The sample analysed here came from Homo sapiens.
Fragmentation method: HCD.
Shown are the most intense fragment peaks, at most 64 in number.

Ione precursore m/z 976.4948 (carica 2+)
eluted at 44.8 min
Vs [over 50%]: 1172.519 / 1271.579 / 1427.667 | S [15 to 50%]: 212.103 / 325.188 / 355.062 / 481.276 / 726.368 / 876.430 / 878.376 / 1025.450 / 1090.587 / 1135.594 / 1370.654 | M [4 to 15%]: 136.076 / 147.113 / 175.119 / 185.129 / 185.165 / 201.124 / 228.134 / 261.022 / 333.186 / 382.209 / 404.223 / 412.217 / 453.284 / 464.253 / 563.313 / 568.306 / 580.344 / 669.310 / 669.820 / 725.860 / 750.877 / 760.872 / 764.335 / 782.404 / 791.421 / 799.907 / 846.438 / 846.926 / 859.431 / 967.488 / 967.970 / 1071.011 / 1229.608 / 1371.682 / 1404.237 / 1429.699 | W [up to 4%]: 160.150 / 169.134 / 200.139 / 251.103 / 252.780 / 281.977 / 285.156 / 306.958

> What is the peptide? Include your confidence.
ISPNLGVVFFNAC(cam)EAASR (very likely)

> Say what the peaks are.
175.119 -> y1 | 200.139 -> int. NL-CO | 201.124 -> b2 | 212.103 -> int. PN | 228.134 -> int. NL | 285.156 -> int. NLG | 325.188 -> int. PNL | 333.186 -> y3 | 382.209 -> int. PNLG | 404.223 -> y4 | 412.217 -> b4 | 481.276 -> int. PNLGV | 580.344 -> int. PNLGVV | 764.335 -> y7 | 876.430 -> y16++ | 878.376 -> y8 | 967.488 -> precursor-H2O++ | 967.970 -> precursor-NH3++ | 1025.450 -> y9 | 1172.519 -> y10 | 1271.579 -> y11 | 1370.654 -> y12 | 1427.667 -> y13

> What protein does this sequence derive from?
Microtubule-associated protein 1S (MAP1S, Q66K74), residues 330 to 347.

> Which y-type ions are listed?
y1, y3, y4, y7, y8, y9, y10, y11, y12, y13 and y16.

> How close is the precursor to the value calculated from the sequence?
Calculated m/z 976.4884 implies an error of +6.6 ppm.

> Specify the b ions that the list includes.
b2 and b4.